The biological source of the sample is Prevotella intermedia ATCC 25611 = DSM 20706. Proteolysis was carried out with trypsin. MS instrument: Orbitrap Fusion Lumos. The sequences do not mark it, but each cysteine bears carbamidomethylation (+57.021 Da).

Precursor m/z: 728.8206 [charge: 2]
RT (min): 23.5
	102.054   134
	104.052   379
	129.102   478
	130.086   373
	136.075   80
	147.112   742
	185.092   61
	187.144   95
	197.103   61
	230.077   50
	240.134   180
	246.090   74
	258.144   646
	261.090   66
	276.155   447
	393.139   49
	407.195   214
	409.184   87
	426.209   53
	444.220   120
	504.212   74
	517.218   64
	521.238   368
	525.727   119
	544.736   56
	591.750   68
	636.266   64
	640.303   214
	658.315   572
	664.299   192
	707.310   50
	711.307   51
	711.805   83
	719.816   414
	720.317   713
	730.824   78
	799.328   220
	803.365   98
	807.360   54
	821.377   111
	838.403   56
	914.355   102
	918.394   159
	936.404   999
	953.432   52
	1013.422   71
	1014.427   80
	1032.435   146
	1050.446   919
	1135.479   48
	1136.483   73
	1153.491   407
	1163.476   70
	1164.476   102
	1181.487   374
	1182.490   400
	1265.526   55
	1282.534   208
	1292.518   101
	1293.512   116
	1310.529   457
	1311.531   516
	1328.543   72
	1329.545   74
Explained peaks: 147.11: y1 | 276.16: y2 | 407.20: y3 | 521.24: y4 | 636.27: y5 | 799.33: y6 | 914.36: y7 | 1013.42: y8 | 664.30: y11^2 | 444.22: b4 | 658.32: b6 | 821.38: b7 | 936.40: b8 | 1050.45: b9 | 525.73: b9^2 | 1181.49: b10 | 1310.53: b11 | 129.10: y1-18 | 130.09: y1-17 | 258.14: y2-18 | 504.21: y4-17 | 426.21: b4-18 | 640.30: b6-18 | 803.37: b7-18 | 918.39: b8-18 | 1032.44: b9-18 | 517.22: b9-17^2 | 1163.48: b10-18 | 1292.52: b11-18 | 1293.51: b11-17 | 102.05: a1 | 1153.49: a10 | 1282.53: a11 | 719.82: prec-18^2 | 230.08: internal-DN | 246.09: internal-NM | 261.09: internal-ME | 393.14: internal-YDN | 104.05: Imm-M | 136.08: Imm-Y | 720.32: prec-18^2 iso1 | 1014.43: y8 iso1 | 1182.49: b10 iso1 | 1311.53: b11 iso1
ID: ETGRVDYDNMEK
Est. probability: 0.99
Also possible: none close
Explained intensity: 89%
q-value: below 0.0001
Protein: Serine hydroxymethyltransferase (glyA, A0A2G8I1R4)